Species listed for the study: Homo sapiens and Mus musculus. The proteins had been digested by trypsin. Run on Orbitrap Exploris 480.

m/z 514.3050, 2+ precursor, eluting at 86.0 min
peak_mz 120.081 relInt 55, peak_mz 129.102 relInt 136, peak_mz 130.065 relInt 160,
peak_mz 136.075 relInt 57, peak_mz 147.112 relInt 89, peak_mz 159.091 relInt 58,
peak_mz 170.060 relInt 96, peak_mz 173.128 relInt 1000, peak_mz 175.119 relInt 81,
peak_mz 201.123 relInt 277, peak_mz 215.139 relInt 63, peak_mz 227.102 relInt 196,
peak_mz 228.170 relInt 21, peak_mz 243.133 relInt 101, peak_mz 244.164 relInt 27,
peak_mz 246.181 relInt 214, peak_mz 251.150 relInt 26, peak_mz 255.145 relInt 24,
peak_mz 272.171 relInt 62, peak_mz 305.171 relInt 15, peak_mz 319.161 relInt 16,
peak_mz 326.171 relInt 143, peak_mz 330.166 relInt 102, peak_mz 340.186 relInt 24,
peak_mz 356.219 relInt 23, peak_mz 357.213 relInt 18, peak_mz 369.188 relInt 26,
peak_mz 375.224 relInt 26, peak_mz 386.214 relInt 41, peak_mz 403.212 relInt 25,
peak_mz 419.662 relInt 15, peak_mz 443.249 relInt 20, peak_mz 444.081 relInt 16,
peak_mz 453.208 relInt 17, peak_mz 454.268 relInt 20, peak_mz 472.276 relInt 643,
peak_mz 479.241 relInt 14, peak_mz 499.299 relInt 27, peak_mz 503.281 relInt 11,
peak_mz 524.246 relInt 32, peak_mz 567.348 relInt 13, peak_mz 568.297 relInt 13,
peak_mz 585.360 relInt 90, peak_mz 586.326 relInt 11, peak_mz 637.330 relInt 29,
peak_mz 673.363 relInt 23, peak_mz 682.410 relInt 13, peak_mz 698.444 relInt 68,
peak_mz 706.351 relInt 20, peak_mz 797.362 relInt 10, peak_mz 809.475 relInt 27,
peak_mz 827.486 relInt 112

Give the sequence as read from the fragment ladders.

With m/z 514.3050 and charge 2+, the precursor has a neutral mass of 1026.595 Da.

Series: y; read from: C-terminus; start: water plus a proton (19.018):
y1 147.112: +128.094 = K
y2 246.181: +99.069 = V
y3 375.224: +129.043 = E
y4 472.276: +97.052 = P
y5 585.360: +113.084 = L/I
y6 698.444: +113.084 = L/I
y7 827.486: +129.042 = E
MH+ minus the last y ion: 200.12 = a gap, perhaps L/I + S, or T + V

b fragments, read from the N-terminus, starting with one proton (1.007):
b2 201.123: +200.116 = a gap, perhaps L/I + S, or T + V
b3 330.166: +129.043 = E
b4 443.249: +113.083 = L/I

Putting the steps together: [200.116]ELLPEVK. This is not a full sequence. L stands for leucine or isoleucine, which have the same mass.

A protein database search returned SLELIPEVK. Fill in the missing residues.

200.116 Da is SL, whose residues add up to 200.116.
Calculated mass 1026.596 Da; observed 1026.595 Da.

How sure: confident
Ions assigned: 173.128 -> a2, 472.276 -> y4, 201.123 -> b2, 246.181 -> y2, 227.102 -> int(PE), 326.171 -> int(PEV), 129.102 -> y1-H2O, 827.486 -> y7, 330.166 -> b3, 243.133 -> int(LE), 585.360 -> y5, 147.112 -> y1, 698.444 -> y6, 215.139 -> int(LE-CO), 809.475 -> y7-H2O, 375.224 -> y3, 340.186 -> int(IPE), 356.219 -> int(LEL), 228.170 -> y2-H2O, 454.268 -> y4-H2O, 443.249 -> b4, 357.213 -> y3-H2O, 567.348 -> y5-H2O